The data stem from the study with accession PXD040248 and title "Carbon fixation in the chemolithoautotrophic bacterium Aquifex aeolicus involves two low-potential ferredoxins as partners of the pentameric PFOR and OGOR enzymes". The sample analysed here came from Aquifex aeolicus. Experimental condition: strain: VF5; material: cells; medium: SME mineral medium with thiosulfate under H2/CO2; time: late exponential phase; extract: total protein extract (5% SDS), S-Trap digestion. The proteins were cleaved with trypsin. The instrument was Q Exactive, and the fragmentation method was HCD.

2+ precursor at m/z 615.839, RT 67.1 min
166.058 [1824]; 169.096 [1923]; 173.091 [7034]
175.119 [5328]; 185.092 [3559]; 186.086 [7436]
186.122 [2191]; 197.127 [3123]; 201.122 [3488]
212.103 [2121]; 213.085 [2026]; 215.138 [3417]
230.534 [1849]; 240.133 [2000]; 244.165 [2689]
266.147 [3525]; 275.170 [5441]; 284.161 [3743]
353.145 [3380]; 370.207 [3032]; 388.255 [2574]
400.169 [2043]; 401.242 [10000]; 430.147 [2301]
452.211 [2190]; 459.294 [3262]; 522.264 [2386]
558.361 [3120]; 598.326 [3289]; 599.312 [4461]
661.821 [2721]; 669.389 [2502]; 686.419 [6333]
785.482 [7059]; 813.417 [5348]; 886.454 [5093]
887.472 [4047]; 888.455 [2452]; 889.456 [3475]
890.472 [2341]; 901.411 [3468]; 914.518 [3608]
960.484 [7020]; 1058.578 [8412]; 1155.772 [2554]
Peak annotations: 275.170 = y3 +GAK | 388.255 = y4 +L | 459.294 = y5 +A | 558.361 = y6 +V | 686.419 = y7 +Q | 785.482 = y8 +V | 914.518 = y9 +E | 1058.578 = y11 +GS | 173.091 = b2 +AT | 201.122 = y2-NH3 | 669.389 = y7-NH3 | 212.103 = b3-H2O
Candidate sequences:
1. ATGSEVQVALGAK (almost certain, 99%)
PTMs: none | Calculated monoisotopic mass: 1229.6616 Da | Bond coverage: 8 of 12 | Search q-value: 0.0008 | From protein: Transketolase (tkt, O67642) | Residues: 580-592 | Species: Aquifex aeolicus | Measured neutral mass: 1229.663 Da | Cleavage: one end was not made by the enzyme